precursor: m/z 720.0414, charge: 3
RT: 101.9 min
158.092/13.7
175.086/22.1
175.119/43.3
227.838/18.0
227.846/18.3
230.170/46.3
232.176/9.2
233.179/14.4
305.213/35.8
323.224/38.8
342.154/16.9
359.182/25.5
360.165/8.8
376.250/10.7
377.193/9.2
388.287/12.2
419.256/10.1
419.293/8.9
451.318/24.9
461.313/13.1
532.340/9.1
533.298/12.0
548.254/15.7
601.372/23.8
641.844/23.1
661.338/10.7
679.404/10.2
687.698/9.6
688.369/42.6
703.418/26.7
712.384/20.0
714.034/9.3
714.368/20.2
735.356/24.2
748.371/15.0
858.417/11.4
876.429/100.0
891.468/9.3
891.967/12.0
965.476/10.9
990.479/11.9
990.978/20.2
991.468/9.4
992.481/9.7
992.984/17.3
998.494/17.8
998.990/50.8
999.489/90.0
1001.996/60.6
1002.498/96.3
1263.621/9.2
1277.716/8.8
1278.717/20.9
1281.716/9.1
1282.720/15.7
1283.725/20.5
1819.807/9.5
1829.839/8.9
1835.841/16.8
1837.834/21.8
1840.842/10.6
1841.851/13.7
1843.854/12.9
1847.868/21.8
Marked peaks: y1 +R at 175.119, y2 +W[Oxidation] at 377.193, y4 +GN at 548.254, y5 +L at 661.338, y6 +S at 748.371, y7 +Q at 876.429, y9++ +K[TMTpro]D at 712.384, b1 +[TMTpro]-N at 419.256, b2 +N at 533.298, b4 +SD at 735.356, b6++ +K[TMTpro]D at 641.844, b11++ at 891.468, y1-NH3 at 158.092, y2-H2O at 359.182, y2-NH3 at 360.165, y7-H2O at 858.417, parent-H2O+++ at 714.034, parent-NH3+++ at 714.368, intact tag at 305.213, b11++ 13C at 891.967
Sequences that fit:
- [TMTpro]-NNSDK[TMTpro]DQSLGNW[Oxidation]R | very likely
Precursor mass error: -1.7 ppm; Cleavages seen: 9 of 12; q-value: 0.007; Source protein: Lamin-B2 (LMNB2, Q03252); Protein positions: 490-502; Species: Homo sapiens; Measured neutral mass: 2157.102 Da; Residues the ladder does not order: S3-D4, K5-D6, G10-N11

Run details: This one is from Homo sapiens. Peptides were produced with trypsin as the protease. Fragmentation used: HCD.